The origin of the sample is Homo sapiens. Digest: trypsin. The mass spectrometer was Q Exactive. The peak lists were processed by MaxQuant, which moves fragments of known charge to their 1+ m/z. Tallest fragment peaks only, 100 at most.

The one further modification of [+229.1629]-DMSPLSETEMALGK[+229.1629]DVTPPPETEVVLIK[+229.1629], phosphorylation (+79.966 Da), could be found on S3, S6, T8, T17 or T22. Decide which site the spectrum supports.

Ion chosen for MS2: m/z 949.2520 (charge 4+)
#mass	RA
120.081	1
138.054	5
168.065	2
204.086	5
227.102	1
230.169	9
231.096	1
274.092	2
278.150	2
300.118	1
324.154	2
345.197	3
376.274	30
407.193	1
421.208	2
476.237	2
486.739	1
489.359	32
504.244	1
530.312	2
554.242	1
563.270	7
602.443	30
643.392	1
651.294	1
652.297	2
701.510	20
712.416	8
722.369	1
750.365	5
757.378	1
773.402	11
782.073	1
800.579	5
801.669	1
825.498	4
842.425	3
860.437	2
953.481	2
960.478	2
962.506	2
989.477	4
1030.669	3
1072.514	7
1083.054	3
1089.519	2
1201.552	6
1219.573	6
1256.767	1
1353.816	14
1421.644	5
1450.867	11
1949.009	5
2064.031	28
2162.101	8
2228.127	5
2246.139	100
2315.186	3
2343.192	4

The modification must be on T17, not on T22, to fit y7 at 1030.669, y10 at 1353.816 and y11 at 1450.867. Take b9 at 1219.573, b11 at 1421.644 and b15 at 2064.031: this evidence fits T17 and not T8. Modification at T17 explains b9 at 1219.573, b11 at 1421.644 and b15 at 2064.031; modification at S6 does not. The site is T17, and the peptide is written [+229.1629]-DMSPLSETEMALGK[+229.1629]DVT[+79.9663]PPPETEVVLIK[+229.1629].

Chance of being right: 99%
Marked peaks:
m/z 2246.139: b17-H3PO4
m/z 489.359: y2
m/z 602.443: y3
m/z 376.274: y1
m/z 2064.031: b15
m/z 701.510: y4
m/z 1353.816: y10
m/z 1450.867: y11
m/z 773.402: b5
m/z 230.169: tag ion
m/z 563.270: b3
m/z 1072.514: b8-H2O
m/z 1201.552: b9-H2O
m/z 1219.573: b9
m/z 1421.644: b11
m/z 1949.009: b14
m/z 800.579: y5
m/z 989.477: b7
m/z 2343.192: b18-H3PO4
m/z 345.197: b1
m/z 842.425: b6-H2O
m/z 1030.669: y7
m/z 421.208: int PPPE
m/z 530.312: int GK[+229.1629]D
m/z 476.237: b2
m/z 324.154: int PPE
m/z 860.437: b6
m/z 1256.767: y9
m/z 651.294: int PPPETE
m/z 231.096: int ET
m/z 643.392: int LGK[+229.1629]D
m/z 554.242: int PPETE
m/z 227.102: int PE